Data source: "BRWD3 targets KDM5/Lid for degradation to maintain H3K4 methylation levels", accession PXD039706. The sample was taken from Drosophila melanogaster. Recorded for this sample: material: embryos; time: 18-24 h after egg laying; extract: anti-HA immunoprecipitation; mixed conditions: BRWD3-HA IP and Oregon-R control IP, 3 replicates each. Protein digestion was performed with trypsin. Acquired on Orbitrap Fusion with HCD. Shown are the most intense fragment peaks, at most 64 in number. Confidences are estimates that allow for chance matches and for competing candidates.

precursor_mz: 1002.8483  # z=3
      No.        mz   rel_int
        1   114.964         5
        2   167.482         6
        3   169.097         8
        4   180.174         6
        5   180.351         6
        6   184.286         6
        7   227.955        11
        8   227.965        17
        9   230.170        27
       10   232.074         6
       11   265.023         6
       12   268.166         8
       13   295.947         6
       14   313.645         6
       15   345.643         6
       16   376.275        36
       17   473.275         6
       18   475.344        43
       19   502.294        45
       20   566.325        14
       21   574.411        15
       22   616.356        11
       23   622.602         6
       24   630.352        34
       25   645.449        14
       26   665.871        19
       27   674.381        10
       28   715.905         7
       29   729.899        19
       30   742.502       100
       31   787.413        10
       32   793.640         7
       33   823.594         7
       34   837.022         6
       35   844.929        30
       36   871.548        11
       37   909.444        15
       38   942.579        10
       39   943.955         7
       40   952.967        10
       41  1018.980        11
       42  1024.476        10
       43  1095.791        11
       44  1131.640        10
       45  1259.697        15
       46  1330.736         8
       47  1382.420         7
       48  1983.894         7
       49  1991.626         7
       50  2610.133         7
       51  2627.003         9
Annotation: 169.10: int. PA | 230.17: intact tag | 232.07: int. C(cam)A | 268.17: int. PAV | 376.28: y1 | 475.34: y2 | 502.29: b5^2 | 566.33: b6^2 | 574.41: y3 | 630.35: b7^2 | 645.45: y4 | 665.87: b8^2 | 729.90: b9^2 | 742.50: y5 | 787.41: b10^2 | 844.93: b11^2 | 871.55: y6 | 909.44: b12^2 | 942.58: y7 | 943.96: b13-18^2 | 952.97: b13^2 | 1131.64: b6 | 1259.70: b7 | 1330.74: b8
Best hit: (tmt)-AK(tmt)TEDQQAQDDESC(cam)AEPAVVK(tmt)
Certainty: near certain, 99%
Alternative assignments: -
Modifications: a TMT 6/10/11-plex tag on the N-terminus, a TMT 6/10/11-plex tag on K2, carbamidomethylation on C14 and a TMT 6/10/11-plex tag on K21
Mass error: +0.3 ppm
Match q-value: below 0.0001
Taxon: Drosophila melanogaster
Precursor neutral mass: 3005.523 Da
Stretches of unproven order: A1-D5